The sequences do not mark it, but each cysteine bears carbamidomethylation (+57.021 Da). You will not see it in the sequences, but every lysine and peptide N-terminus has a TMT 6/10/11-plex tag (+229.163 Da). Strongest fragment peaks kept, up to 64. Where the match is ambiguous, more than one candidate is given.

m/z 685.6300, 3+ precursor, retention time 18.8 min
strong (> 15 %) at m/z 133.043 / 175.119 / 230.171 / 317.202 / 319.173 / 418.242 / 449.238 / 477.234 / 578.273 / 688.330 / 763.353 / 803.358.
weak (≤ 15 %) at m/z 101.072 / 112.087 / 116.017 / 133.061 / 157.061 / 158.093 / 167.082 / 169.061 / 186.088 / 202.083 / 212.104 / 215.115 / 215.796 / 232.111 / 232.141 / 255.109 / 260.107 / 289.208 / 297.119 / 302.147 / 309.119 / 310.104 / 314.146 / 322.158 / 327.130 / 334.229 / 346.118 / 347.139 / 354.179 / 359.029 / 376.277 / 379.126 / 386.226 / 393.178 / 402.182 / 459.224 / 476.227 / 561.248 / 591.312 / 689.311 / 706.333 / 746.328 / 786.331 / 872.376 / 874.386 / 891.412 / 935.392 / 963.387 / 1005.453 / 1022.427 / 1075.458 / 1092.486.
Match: SCPNDCSNQGQCVSGR (high, 99%)
Explained intensity: 84%
Bonds covered: 14 of 15
From protein: Tenascin (Tnc, Q80YX1)
Observed mass: 2053.868 Da
Stretches of unproven order: P3-N4
Peak assignments: 101.072 -> imm(Q), 112.087 -> imm(R-NH3), 133.043 -> imm(C(cam)), 158.093 -> y1-NH3, 175.119 -> y1, 186.088 -> QG internal, 202.083 -> SN internal, 212.104 -> PN internal, 215.115 -> y2-NH3, 230.171 -> intact tag, 232.111 -> CV-CO internal, 232.141 -> y2, 260.107 -> CV internal, 289.208 -> a1, 302.147 -> y3-NH3, 314.146 -> QGQ internal, 317.202 -> b1, 319.173 -> y3, 327.130 -> PND internal, 346.118 -> GQC internal, 347.139 -> CVS internal, 418.242 -> y4, 449.238 -> a2, 459.224 -> b2-H2O, 477.234 -> b2, 561.248 -> y5-NH3, 578.273 -> y5, 688.330 -> b4, 689.311 -> y6-NH3, 706.333 -> y6, 746.328 -> y7-NH3, 763.353 -> y7, 786.331 -> b5-NH3, 803.358 -> b5, 874.386 -> y8-NH3, 891.412 -> y8, 935.392 -> a6, 963.387 -> b6, 1005.453 -> y9, 1075.458 -> y10-NH3, 1092.486 -> y10

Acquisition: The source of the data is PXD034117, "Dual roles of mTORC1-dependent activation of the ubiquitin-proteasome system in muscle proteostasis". Sample organism: Mus musculus. Sample conditions: material: skeletal muscle. The digest was prepared with trypsin. For these measurements the instrument was Q Exactive HF.